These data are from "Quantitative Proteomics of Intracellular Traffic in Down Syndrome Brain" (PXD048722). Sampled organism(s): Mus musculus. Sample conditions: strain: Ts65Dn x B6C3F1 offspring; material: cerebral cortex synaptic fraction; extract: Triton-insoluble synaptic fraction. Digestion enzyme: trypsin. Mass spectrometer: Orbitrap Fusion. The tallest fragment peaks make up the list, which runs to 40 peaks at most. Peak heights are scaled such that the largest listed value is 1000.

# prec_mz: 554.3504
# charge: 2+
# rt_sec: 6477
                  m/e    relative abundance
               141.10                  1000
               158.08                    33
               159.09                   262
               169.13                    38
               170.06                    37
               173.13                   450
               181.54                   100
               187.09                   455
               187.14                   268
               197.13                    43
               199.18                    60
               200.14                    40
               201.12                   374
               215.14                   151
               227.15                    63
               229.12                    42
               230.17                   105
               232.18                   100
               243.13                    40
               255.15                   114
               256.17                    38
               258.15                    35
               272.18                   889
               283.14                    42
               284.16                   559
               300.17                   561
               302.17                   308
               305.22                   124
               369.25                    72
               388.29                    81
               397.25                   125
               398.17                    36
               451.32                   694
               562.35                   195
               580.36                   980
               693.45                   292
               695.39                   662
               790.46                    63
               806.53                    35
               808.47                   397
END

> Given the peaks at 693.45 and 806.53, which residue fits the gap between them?
A gap of 113.08 fits leucine or isoleucine (L/I), residue mass 113.08.

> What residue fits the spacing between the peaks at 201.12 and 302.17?
The peaks are 101.05 apart, matching threonine (T) with residue mass 101.05.

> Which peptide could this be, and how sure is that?
1) SLTLIEK[TMTpro]	fairly confident

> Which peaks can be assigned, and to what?
mz,ion
580.36,y2+
451.32,y1+
284.16,b3-H2O+
173.13,a2+
201.12,b2+
302.17,b3+
693.45,y3+
187.14,internal LT-CO
562.35,y2-H2O+
215.14,internal LT
397.25,b4-H2O+
305.22,intact tag
197.13,internal LT-H2O
243.13,internal IE
806.53,y4+

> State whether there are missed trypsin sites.
No missed cleavages.

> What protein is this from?
Nesprin-1 (Syne1, Q6ZWR6), residues 868 to 874; the same sequence is also encoded elsewhere (other genes: 1).

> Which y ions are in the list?
y1, y2, y3 and y4.